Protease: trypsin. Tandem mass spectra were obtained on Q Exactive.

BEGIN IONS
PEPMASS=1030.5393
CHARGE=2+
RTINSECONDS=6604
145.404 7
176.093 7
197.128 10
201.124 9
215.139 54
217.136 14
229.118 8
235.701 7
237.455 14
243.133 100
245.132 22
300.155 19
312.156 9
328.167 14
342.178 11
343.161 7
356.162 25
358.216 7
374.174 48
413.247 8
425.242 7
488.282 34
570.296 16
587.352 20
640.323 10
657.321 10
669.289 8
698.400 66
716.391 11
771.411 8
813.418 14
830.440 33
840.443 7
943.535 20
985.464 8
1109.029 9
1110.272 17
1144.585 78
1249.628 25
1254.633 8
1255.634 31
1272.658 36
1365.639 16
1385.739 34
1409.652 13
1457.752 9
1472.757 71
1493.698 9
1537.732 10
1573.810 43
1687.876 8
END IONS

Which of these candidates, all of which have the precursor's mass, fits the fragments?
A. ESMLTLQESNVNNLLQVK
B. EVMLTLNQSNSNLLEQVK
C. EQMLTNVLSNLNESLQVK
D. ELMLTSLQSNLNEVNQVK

Choice D (ELMLTSLQSNLNEVNQVK). For the b and y ions, the match counts are 1 for A, 1 for B, 0 for C and 12 for D.

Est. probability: 99%
Assigned peaks: 488.28: y4; 587.35: y5; 716.39: y6; 830.44: y7; 943.54: y8; 1144.59: y10; 1272.66: y11; 1385.74: y12; 1472.76: y13; 1573.81: y14; 243.13: b2; 374.17: b3; 813.42: y7-NH3; 1254.63: y11-H2O; 1255.63: y11-NH3; 356.16: b3-H2O; 570.30: b5-H2O; 657.32: b6-H2O; 215.14: a2; 201.12: int. SL; 217.14: int. LM-CO; 229.12: int. EV; 245.13: int. LM; 342.18: int. NLN; 343.16: int. NEV; 358.22: int. LML